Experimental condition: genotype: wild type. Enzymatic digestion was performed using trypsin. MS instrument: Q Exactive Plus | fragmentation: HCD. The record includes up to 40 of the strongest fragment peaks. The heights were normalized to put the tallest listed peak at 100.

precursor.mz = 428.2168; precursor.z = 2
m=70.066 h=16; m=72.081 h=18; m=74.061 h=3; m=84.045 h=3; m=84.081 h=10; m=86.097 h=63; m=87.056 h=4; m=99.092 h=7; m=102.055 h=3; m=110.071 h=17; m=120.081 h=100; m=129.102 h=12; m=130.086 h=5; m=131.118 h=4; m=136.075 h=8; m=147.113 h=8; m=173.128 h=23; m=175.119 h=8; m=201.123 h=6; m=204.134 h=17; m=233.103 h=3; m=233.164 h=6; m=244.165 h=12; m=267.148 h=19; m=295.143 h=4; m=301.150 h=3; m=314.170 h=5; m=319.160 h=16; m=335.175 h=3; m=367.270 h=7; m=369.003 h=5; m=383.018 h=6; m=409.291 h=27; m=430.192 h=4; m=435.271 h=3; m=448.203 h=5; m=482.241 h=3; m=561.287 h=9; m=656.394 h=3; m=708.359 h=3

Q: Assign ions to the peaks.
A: 84.045 [Imm-E-H2O], 84.081 [Imm-K-NH3], 86.097 [Imm-L/I], 102.055 [Imm-E], 120.081 [Imm-F], 129.102 [y1-H2O], 130.086 [y1-NH3], 147.113 [y1], 204.134 [y2], 267.148 [a2], 295.143 [b2], 301.150 [y3-H2O], 319.160 [y3], 430.192 [y4-H2O], 448.203 [y4], 561.287 [y5], 708.359 [y6]

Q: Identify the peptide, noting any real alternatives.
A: FFLEN(+0.98)GK (very high, 99%)

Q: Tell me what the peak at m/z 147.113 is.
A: You are looking at y1 at m/z 147.113, which corresponds to the last residue (K), charge 1+.

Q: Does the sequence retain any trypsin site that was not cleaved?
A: The peptide contains none.

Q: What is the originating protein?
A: Synaptic vesicle glycoprotein 2A (Sv2a, Q9JIS5), residues 360 to 366.

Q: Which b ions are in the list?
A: b2.